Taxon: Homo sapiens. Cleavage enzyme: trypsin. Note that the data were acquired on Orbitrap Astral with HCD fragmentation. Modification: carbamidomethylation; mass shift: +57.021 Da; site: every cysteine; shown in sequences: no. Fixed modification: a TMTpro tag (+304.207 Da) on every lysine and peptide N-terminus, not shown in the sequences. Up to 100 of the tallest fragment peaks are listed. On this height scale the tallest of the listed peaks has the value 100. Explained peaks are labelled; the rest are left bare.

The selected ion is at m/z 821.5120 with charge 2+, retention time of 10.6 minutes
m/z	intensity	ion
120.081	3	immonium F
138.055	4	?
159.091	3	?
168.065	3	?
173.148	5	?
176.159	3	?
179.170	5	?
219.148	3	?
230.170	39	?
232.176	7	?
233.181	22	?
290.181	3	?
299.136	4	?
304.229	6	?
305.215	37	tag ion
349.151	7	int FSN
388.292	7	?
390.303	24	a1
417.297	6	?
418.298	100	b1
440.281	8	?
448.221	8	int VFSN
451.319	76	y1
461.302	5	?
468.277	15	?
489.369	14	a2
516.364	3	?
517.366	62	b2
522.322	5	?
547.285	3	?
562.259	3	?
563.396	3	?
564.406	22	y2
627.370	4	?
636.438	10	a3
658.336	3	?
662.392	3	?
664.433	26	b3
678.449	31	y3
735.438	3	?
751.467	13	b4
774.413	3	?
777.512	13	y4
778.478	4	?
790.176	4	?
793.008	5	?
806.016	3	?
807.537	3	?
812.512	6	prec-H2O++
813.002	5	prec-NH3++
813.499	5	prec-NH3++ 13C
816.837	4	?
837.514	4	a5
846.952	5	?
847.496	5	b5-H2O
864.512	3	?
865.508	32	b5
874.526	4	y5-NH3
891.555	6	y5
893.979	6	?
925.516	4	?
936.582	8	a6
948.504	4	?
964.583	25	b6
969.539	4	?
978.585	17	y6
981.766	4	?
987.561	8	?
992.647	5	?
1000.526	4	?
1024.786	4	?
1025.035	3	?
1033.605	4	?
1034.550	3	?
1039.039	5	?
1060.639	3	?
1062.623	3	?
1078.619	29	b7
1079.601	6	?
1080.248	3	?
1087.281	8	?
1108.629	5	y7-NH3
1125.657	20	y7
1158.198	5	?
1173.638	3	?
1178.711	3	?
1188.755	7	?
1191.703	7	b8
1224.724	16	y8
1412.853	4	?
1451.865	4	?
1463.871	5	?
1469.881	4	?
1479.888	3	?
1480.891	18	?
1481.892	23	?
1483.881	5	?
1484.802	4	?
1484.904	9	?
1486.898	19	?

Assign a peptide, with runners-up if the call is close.
LVFSNVNLK - secure, 99%